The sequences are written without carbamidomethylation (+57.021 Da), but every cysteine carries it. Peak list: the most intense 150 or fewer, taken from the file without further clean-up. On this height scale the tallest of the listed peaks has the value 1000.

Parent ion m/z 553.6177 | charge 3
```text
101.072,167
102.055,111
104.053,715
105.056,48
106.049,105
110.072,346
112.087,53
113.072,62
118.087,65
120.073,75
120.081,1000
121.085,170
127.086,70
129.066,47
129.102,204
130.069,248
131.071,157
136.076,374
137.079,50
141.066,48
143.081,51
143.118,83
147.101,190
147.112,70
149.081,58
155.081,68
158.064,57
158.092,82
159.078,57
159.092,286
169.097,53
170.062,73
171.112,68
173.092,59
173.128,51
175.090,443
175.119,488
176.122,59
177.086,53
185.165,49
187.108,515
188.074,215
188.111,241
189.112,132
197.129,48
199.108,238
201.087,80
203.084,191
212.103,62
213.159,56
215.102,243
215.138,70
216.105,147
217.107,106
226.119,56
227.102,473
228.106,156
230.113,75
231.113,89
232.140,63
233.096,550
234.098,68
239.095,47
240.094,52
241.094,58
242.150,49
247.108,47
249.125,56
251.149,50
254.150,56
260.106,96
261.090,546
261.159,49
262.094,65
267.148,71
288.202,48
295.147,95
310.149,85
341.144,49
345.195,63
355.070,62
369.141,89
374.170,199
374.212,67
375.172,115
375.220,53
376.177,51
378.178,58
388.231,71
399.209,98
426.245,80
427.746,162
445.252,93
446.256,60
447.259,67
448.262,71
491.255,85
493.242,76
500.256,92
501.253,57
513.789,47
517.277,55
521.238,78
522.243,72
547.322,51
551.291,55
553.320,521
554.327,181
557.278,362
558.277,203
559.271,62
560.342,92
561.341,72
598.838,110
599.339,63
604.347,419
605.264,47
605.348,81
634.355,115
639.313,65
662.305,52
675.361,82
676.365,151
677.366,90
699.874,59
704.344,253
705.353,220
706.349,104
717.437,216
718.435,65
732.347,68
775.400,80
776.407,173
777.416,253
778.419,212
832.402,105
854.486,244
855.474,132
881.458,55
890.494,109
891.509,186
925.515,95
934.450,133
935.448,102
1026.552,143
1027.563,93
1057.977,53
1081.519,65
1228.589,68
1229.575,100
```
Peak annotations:
mz,ion
175.119,y1
232.140,y2
547.322,y5
604.347,y6
717.437,y7
854.486,y8
427.746,y8^2
925.515,y9
1026.552,y10
513.789,y10^2
598.838,y12^2
634.355,y13^2
699.874,y14^2
261.090,b2
158.092,y1-NH3
233.096,a2
242.150,AGI internal
260.106,MAG internal
310.149,TAH internal
102.055,imm E
104.053,imm M
110.072,imm H
112.087,imm R-NH3
105.056,imm M M+1
176.122,y1 M+1
234.098,a2 M+1
262.094,b2 M+1
599.339,y12^2 M+1
605.348,y6 M+1
718.435,y7 M+1
1027.563,y10 M+1
Possible sequences:
#1 MEMAGITAHIGTITGR - 99%
Molecular formula: C69H119N21O22S2
Mass error: +2.0 ppm
Intensity explained: 27%
Source protein: Uncharacterized protein (CHLRE_03g200950v5, A8IXN7)
Neutral mass: 1657.831 Da
Probably co-isolated: MAPEFFTQFGTSHR, charge 3, m/z 552.59; its peaks: b2 203.084, y3 399.209, y4 500.256, y5 557.278, y6 704.344, y7 832.402

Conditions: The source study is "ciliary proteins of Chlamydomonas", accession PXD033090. The material is from Chlamydomonas reinhardtii. Experimental condition: strain: 21gr (CC-1690, mt+); genotype: wild type; material: cilia. Protease used: trypsin. Acquired on Q Exactive HF with HCD.